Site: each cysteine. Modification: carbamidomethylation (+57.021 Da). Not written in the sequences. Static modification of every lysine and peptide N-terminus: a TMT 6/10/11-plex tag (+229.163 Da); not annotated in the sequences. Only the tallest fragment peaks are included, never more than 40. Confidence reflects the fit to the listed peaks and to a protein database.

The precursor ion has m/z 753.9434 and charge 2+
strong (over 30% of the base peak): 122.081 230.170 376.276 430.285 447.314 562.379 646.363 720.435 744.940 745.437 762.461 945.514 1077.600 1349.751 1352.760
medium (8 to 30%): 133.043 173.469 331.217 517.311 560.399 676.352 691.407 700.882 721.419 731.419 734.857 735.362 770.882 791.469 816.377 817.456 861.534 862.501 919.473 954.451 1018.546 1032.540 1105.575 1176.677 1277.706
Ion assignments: 230.17 (intact tag) | 331.22 (b_1) | 376.28 (y_1) | 430.29 (b_2) | 517.31 (b_3) | 562.38 (y_3) | 646.36 (b_4) | 691.41 (y_4) | 744.94 (precursor-H2O^2+) | 745.44 (b_5) | 762.46 (y_5) | 861.53 (y_6) | 945.51 (b_7) | 1032.54 (b_8) | 1077.60 (y_8) | 1176.68 (y_9)
Likeliest peptide: TVSEVAESVK [near certain, 99%]
Molecular formula: C60[13C]8H117N13[15N]2O22; Error: +1.0 ppm; Matched intensity: 48%; Source protein: Uncharacterized protein (CHLRE_06g294950v5, A0A2K3DQI2); Residues: 179-188; Species: Chlamydomonas reinhardtii; Order taken from the database: none

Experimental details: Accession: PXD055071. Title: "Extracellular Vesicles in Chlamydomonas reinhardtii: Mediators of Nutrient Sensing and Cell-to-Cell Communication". The origin of the sample is Chlamydomonas reinhardtii. Experimental condition: material: extracellular vesicles from culture medium. For digestion, trypsin was used. Instrument = Orbitrap Fusion; fragmentation = HCD.